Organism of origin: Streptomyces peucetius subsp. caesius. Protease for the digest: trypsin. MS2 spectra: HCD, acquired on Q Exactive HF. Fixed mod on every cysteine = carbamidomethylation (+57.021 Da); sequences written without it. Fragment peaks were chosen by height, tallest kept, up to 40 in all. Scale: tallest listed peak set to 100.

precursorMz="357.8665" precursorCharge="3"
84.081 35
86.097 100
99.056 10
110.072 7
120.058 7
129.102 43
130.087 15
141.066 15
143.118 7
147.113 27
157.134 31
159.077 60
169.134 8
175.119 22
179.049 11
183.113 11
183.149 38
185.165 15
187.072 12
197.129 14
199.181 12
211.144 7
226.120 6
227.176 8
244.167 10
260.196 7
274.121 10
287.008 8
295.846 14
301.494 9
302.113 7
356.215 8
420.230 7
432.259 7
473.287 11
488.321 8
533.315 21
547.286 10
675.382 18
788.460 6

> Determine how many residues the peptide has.
Its length is 9 residues.

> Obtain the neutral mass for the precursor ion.
1070.578 Da, the result of (m/z minus 1.00728) times 3.

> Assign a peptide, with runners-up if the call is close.
DAPIKDWVK - 99%

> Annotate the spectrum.
84.081 imm. K-NH3
86.097 imm. L/I
129.102 y1-H2O
130.087 y1-NH3
147.113 y1
159.077 a2
187.072 b2
295.846 y7 3+
432.259 y3
547.286 y4
675.382 y5
788.460 y6